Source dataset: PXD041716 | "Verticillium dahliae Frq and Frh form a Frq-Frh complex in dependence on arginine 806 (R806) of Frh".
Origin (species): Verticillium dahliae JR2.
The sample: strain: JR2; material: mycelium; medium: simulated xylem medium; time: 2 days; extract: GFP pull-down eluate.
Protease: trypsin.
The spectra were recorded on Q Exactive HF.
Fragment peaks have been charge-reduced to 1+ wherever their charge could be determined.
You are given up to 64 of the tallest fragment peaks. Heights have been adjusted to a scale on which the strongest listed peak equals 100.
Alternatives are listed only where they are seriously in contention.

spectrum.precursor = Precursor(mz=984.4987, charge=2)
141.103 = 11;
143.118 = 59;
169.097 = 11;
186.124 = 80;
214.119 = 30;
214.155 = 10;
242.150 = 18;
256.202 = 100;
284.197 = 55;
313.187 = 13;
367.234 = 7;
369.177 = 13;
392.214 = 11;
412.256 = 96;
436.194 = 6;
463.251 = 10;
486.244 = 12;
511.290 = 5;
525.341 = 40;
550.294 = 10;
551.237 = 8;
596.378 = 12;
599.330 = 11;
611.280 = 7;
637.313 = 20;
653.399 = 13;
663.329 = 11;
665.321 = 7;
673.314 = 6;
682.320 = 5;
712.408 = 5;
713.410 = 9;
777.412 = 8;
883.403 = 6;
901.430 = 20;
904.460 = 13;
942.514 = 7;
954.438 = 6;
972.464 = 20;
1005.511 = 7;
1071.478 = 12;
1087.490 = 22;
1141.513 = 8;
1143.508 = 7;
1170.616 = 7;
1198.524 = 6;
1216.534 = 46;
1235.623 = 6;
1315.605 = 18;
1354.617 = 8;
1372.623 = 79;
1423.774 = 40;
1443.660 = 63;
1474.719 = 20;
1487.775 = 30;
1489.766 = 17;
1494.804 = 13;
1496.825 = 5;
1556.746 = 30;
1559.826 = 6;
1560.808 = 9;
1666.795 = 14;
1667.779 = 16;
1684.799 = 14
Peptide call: [+57.0215]-LLQLAGVEDAYTSSAGSTK (prob. 0.70); something unlisted (prob. 0.30)
Observed mass: 1966.983 Da
Peaks accounted for:
143.118,a(1)
214.155,internal LQ-CO
242.150,internal LQ
256.202,a(2)
284.197,b(2)
313.187,internal QLA
392.214,y(4)
412.256,b(3)
463.251,y(5)
525.341,b(4)
596.378,b(5)
637.313,y(7)
653.399,b(6)
901.430,y(9)
972.464,y(10)
1087.490,y(11)
1198.524,y(12)-H2O
1216.534,y(12)
1315.605,y(13)
1354.617,y(14)-H2O
1372.623,y(14)
1443.660,y(15)
1556.746,y(16)
1666.795,y(17)-H2O
1667.779,y(17)-NH3
1684.799,y(17)